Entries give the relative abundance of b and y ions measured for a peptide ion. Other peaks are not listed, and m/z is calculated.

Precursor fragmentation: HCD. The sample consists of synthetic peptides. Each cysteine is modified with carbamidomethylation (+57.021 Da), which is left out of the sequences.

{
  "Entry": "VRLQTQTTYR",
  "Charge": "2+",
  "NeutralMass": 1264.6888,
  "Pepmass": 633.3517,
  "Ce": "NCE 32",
  "peaks": [
  {"MZ": 175.119, "ab": 742, "label": "y1+"},
  {"MZ": 256.177, "ab": 255, "label": "b2+"},
  {"MZ": 338.182, "ab": 139, "label": "y2+"},
  {"MZ": 369.261, "ab": 116, "label": "b3+"},
  {"MZ": 439.230, "ab": 81, "label": "y3+"},
  {"MZ": 497.319, "ab": 106, "label": "b4+"},
  {"MZ": 540.278, "ab": 118, "label": "y4+"},
  {"MZ": 583.817, "ab": 115, "label": "y9++"},
  {"MZ": 598.367, "ab": 78, "label": "b5+"},
  {"MZ": 668.336, "ab": 171, "label": "y5+"},
  {"MZ": 726.426, "ab": 240, "label": "b6+"},
  {"MZ": 769.384, "ab": 427, "label": "y6+"},
  {"MZ": 827.473, "ab": 174, "label": "b7+"},
  {"MZ": 897.442, "ab": 406, "label": "y7+"},
  {"MZ": 928.521, "ab": 380, "label": "b8+"},
  {"MZ": 1010.527, "ab": 1000, "label": "y8+"},
  {"MZ": 1091.584, "ab": 327, "label": "b9+"}
]
}

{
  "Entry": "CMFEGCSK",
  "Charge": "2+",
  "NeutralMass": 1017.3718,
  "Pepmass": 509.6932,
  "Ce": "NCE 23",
  "peaks": [
  {"MZ": 147.113, "ab": 10, "label": "y1+"},
  {"MZ": 234.145, "ab": 24, "label": "y2+"},
  {"MZ": 292.078, "ab": 348, "label": "b2+"},
  {"MZ": 364.158, "ab": 50, "label": "y6++"},
  {"MZ": 394.175, "ab": 10, "label": "y3+"},
  {"MZ": 439.147, "ab": 104, "label": "b3+"},
  {"MZ": 451.197, "ab": 218, "label": "y4+"},
  {"MZ": 568.189, "ab": 44, "label": "b4+"},
  {"MZ": 580.240, "ab": 256, "label": "y5+"},
  {"MZ": 727.308, "ab": 1000, "label": "y6+"},
  {"MZ": 858.348, "ab": 85, "label": "y7+"}
]
}

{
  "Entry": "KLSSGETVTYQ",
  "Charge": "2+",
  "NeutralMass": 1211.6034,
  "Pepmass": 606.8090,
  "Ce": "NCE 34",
  "peaks": [
  {"MZ": 147.076, "ab": 1000, "label": "y1+"},
  {"MZ": 242.186, "ab": 38, "label": "b2+"},
  {"MZ": 310.140, "ab": 316, "label": "y2+"},
  {"MZ": 329.218, "ab": 20, "label": "b3+"},
  {"MZ": 352.185, "ab": 16, "label": "b7++"},
  {"MZ": 411.187, "ab": 26, "label": "y3+"},
  {"MZ": 416.250, "ab": 18, "label": "b4+"},
  {"MZ": 452.243, "ab": 62, "label": "b9++"},
  {"MZ": 602.314, "ab": 89, "label": "b6+"},
  {"MZ": 703.362, "ab": 141, "label": "b7+"},
  {"MZ": 802.430, "ab": 202, "label": "b8+"},
  {"MZ": 903.478, "ab": 282, "label": "b9+"},
  {"MZ": 1066.542, "ab": 108, "label": "b10+"}
]
}

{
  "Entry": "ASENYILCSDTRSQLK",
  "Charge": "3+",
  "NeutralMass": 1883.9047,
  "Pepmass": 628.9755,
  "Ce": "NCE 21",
  "peaks": [
  {"MZ": 147.113, "ab": 6, "label": "y1+"},
  {"MZ": 159.076, "ab": 171, "label": "b2+"},
  {"MZ": 260.197, "ab": 5, "label": "y2+"},
  {"MZ": 288.119, "ab": 38, "label": "b3+"},
  {"MZ": 366.722, "ab": 55, "label": "y6++"},
  {"MZ": 402.162, "ab": 83, "label": "b4+"},
  {"MZ": 424.235, "ab": 10, "label": "y7++"},
  {"MZ": 467.751, "ab": 68, "label": "y8++"},
  {"MZ": 547.767, "ab": 282, "label": "y9++"},
  {"MZ": 565.225, "ab": 134, "label": "b5+"},
  {"MZ": 604.309, "ab": 734, "label": "y10++"},
  {"MZ": 660.851, "ab": 1000, "label": "y11++"},
  {"MZ": 678.309, "ab": 56, "label": "b6+"},
  {"MZ": 742.382, "ab": 428, "label": "y12++"},
  {"MZ": 791.393, "ab": 35, "label": "b7+"},
  {"MZ": 799.404, "ab": 804, "label": "y13++"},
  {"MZ": 863.925, "ab": 723, "label": "y14++"},
  {"MZ": 869.907, "ab": 11, "label": "b15++"},
  {"MZ": 907.441, "ab": 210, "label": "y15++"}
]
}

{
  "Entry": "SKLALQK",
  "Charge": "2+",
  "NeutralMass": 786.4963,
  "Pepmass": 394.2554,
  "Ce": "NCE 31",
  "peaks": [
  {"MZ": 147.113, "ab": 258, "label": "y1+"},
  {"MZ": 216.134, "ab": 419, "label": "b2+"},
  {"MZ": 275.171, "ab": 281, "label": "y2+"},
  {"MZ": 286.692, "ab": 3, "label": "y5++"},
  {"MZ": 321.203, "ab": 2, "label": "b6++"},
  {"MZ": 329.218, "ab": 162, "label": "b3+"},
  {"MZ": 350.739, "ab": 134, "label": "y6++"},
  {"MZ": 388.255, "ab": 278, "label": "y3+"},
  {"MZ": 400.255, "ab": 100, "label": "b4+"},
  {"MZ": 459.293, "ab": 500, "label": "y4+"},
  {"MZ": 513.340, "ab": 83, "label": "b5+"},
  {"MZ": 572.377, "ab": 1000, "label": "y5+"},
  {"MZ": 641.398, "ab": 16, "label": "b6+"},
  {"MZ": 700.472, "ab": 20, "label": "y6+"}
]
}

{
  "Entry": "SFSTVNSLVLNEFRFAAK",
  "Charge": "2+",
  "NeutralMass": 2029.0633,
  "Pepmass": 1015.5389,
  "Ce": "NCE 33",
  "peaks": [
  {"MZ": 147.113, "ab": 137, "label": "y1+"},
  {"MZ": 218.150, "ab": 154, "label": "y2+"},
  {"MZ": 235.108, "ab": 647, "label": "b2+"},
  {"MZ": 289.187, "ab": 67, "label": "y3+"},
  {"MZ": 322.140, "ab": 193, "label": "b3+"},
  {"MZ": 423.187, "ab": 112, "label": "b4+"},
  {"MZ": 436.255, "ab": 91, "label": "y4+"},
  {"MZ": 522.256, "ab": 64, "label": "b5+"},
  {"MZ": 592.357, "ab": 108, "label": "y5+"},
  {"MZ": 597.835, "ab": 32, "label": "y10++"},
  {"MZ": 636.299, "ab": 41, "label": "b6+"},
  {"MZ": 723.331, "ab": 72, "label": "b7+"},
  {"MZ": 739.425, "ab": 337, "label": "y6+"},
  {"MZ": 754.915, "ab": 73, "label": "y13++"},
  {"MZ": 804.449, "ab": 58, "label": "y14++"},
  {"MZ": 836.415, "ab": 58, "label": "b8+"},
  {"MZ": 854.973, "ab": 56, "label": "y15++"},
  {"MZ": 868.468, "ab": 195, "label": "y7+"},
  {"MZ": 898.489, "ab": 83, "label": "y16++"},
  {"MZ": 935.483, "ab": 31, "label": "b9+"},
  {"MZ": 982.510, "ab": 542, "label": "y8+"},
  {"MZ": 1048.567, "ab": 40, "label": "b10+"},
  {"MZ": 1095.595, "ab": 993, "label": "y9+"},
  {"MZ": 1194.663, "ab": 888, "label": "y10+"},
  {"MZ": 1307.747, "ab": 392, "label": "y11+"},
  {"MZ": 1394.779, "ab": 478, "label": "y12+"},
  {"MZ": 1508.822, "ab": 1000, "label": "y13+"},
  {"MZ": 1594.822, "ab": 32, "label": "b14+"},
  {"MZ": 1607.890, "ab": 194, "label": "y14+"},
  {"MZ": 1708.938, "ab": 91, "label": "y15+"},
  {"MZ": 1795.970, "ab": 63, "label": "y16+"}
]
}

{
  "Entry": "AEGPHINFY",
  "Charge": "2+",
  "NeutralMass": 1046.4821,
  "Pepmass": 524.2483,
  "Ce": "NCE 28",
  "peaks": [
  {"MZ": 182.081, "ab": 923, "label": "y1+"},
  {"MZ": 201.087, "ab": 307, "label": "b2+"},
  {"MZ": 258.108, "ab": 27, "label": "b3+"},
  {"MZ": 329.150, "ab": 278, "label": "y2+"},
  {"MZ": 360.177, "ab": 60, "label": "b7++"},
  {"MZ": 424.208, "ab": 13, "label": "y7++"},
  {"MZ": 433.711, "ab": 27, "label": "b8++"},
  {"MZ": 443.193, "ab": 7, "label": "y3+"},
  {"MZ": 488.730, "ab": 14, "label": "y8++"},
  {"MZ": 492.220, "ab": 67, "label": "b5+"},
  {"MZ": 605.304, "ab": 149, "label": "b6+"},
  {"MZ": 693.336, "ab": 51, "label": "y5+"},
  {"MZ": 719.347, "ab": 733, "label": "b7+"},
  {"MZ": 790.388, "ab": 40, "label": "y6+"},
  {"MZ": 847.410, "ab": 396, "label": "y7+"},
  {"MZ": 866.416, "ab": 1000, "label": "b8+"},
  {"MZ": 976.452, "ab": 35, "label": "y8+"}
]
}

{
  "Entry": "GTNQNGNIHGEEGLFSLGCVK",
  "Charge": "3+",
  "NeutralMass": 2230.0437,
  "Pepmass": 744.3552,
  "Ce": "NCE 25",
  "peaks": [
  {"MZ": 147.113, "ab": 72, "label": "y1+"},
  {"MZ": 159.076, "ab": 125, "label": "b2+"},
  {"MZ": 273.119, "ab": 58, "label": "b3+"},
  {"MZ": 401.178, "ab": 40, "label": "b4+"},
  {"MZ": 405.713, "ab": 74, "label": "y7++"},
  {"MZ": 463.233, "ab": 227, "label": "y4+"},
  {"MZ": 576.317, "ab": 149, "label": "y5+"},
  {"MZ": 663.349, "ab": 465, "label": "y6+"},
  {"MZ": 711.324, "ab": 63, "label": "b14++"},
  {"MZ": 716.848, "ab": 196, "label": "y13++"},
  {"MZ": 773.390, "ab": 147, "label": "y14++"},
  {"MZ": 799.369, "ab": 47, "label": "b8+"},
  {"MZ": 810.418, "ab": 524, "label": "y7+"},
  {"MZ": 858.922, "ab": 731, "label": "y16++"},
  {"MZ": 915.944, "ab": 1000, "label": "y17++"},
  {"MZ": 979.973, "ab": 460, "label": "y18++"},
  {"MZ": 1036.995, "ab": 297, "label": "y19++"},
  {"MZ": 1109.566, "ab": 65, "label": "y10+"},
  {"MZ": 1295.630, "ab": 149, "label": "y12+"}
]
}

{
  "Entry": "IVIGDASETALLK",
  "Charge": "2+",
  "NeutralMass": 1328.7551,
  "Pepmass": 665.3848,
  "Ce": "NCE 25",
  "peaks": [
  {"MZ": 147.113, "ab": 32, "label": "y1+"},
  {"MZ": 213.160, "ab": 746, "label": "b2+"},
  {"MZ": 260.197, "ab": 35, "label": "y2+"},
  {"MZ": 326.244, "ab": 86, "label": "b3+"},
  {"MZ": 373.281, "ab": 21, "label": "y3+"},
  {"MZ": 383.265, "ab": 27, "label": "b4+"},
  {"MZ": 444.318, "ab": 18, "label": "y4+"},
  {"MZ": 474.256, "ab": 4, "label": "y9++"},
  {"MZ": 498.292, "ab": 27, "label": "b5+"},
  {"MZ": 502.767, "ab": 5, "label": "y10++"},
  {"MZ": 545.366, "ab": 32, "label": "y5+"},
  {"MZ": 559.309, "ab": 542, "label": "y11++"},
  {"MZ": 569.329, "ab": 19, "label": "b6+"},
  {"MZ": 608.843, "ab": 51, "label": "y12++"},
  {"MZ": 674.408, "ab": 43, "label": "y6+"},
  {"MZ": 761.440, "ab": 163, "label": "y7+"},
  {"MZ": 785.404, "ab": 2, "label": "b8+"},
  {"MZ": 832.477, "ab": 129, "label": "y8+"},
  {"MZ": 886.452, "ab": 3, "label": "b9+"},
  {"MZ": 947.504, "ab": 168, "label": "y9+"},
  {"MZ": 957.489, "ab": 11, "label": "b10+"},
  {"MZ": 1004.526, "ab": 743, "label": "y10+"},
  {"MZ": 1070.573, "ab": 12, "label": "b11+"},
  {"MZ": 1117.610, "ab": 1000, "label": "y11+"},
  {"MZ": 1183.657, "ab": 4, "label": "b12+"},
  {"MZ": 1216.678, "ab": 46, "label": "y12+"}
]
}

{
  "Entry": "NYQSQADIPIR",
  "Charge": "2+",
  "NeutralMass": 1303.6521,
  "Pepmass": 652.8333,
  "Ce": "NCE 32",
  "peaks": [
  {"MZ": 175.119, "ab": 216, "label": "y1+"},
  {"MZ": 278.114, "ab": 255, "label": "b2+"},
  {"MZ": 288.203, "ab": 31, "label": "y2+"},
  {"MZ": 385.256, "ab": 992, "label": "y3+"},
  {"MZ": 406.172, "ab": 312, "label": "b3+"},
  {"MZ": 493.204, "ab": 65, "label": "b4+"},
  {"MZ": 498.340, "ab": 535, "label": "y4+"},
  {"MZ": 613.367, "ab": 278, "label": "y5+"},
  {"MZ": 684.404, "ab": 440, "label": "y6+"},
  {"MZ": 692.300, "ab": 22, "label": "b6+"},
  {"MZ": 807.327, "ab": 18, "label": "b7+"},
  {"MZ": 812.462, "ab": 300, "label": "y7+"},
  {"MZ": 899.495, "ab": 1000, "label": "y8+"},
  {"MZ": 1027.553, "ab": 425, "label": "y9+"}
]
}

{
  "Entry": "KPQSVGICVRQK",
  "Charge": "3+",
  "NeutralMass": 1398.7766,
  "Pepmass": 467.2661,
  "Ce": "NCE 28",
  "peaks": [
  {"MZ": 147.113, "ab": 32, "label": "y1+"},
  {"MZ": 226.155, "ab": 38, "label": "b2+"},
  {"MZ": 265.674, "ab": 15, "label": "y4++"},
  {"MZ": 275.171, "ab": 10, "label": "y2+"},
  {"MZ": 299.171, "ab": 9, "label": "b6++"},
  {"MZ": 345.689, "ab": 143, "label": "y5++"},
  {"MZ": 354.214, "ab": 13, "label": "b3+"},
  {"MZ": 355.713, "ab": 12, "label": "b7++"},
  {"MZ": 402.231, "ab": 40, "label": "y6++"},
  {"MZ": 430.742, "ab": 68, "label": "y7++"},
  {"MZ": 431.272, "ab": 58, "label": "y3+"},
  {"MZ": 441.246, "ab": 32, "label": "b4+"},
  {"MZ": 480.276, "ab": 11, "label": "y8++"},
  {"MZ": 523.792, "ab": 79, "label": "y9++"},
  {"MZ": 530.341, "ab": 151, "label": "y4+"},
  {"MZ": 540.314, "ab": 28, "label": "b5+"},
  {"MZ": 563.313, "ab": 41, "label": "b10++"},
  {"MZ": 587.822, "ab": 141, "label": "y10++"},
  {"MZ": 597.336, "ab": 319, "label": "b6+"},
  {"MZ": 627.343, "ab": 109, "label": "b11++"},
  {"MZ": 636.348, "ab": 1000, "label": "y11++"},
  {"MZ": 690.372, "ab": 322, "label": "y5+"},
  {"MZ": 710.420, "ab": 143, "label": "b7+"},
  {"MZ": 803.456, "ab": 16, "label": "y6+"},
  {"MZ": 860.477, "ab": 92, "label": "y7+"},
  {"MZ": 870.450, "ab": 20, "label": "b8+"},
  {"MZ": 959.545, "ab": 23, "label": "y8+"},
  {"MZ": 1046.578, "ab": 73, "label": "y9+"}
]
}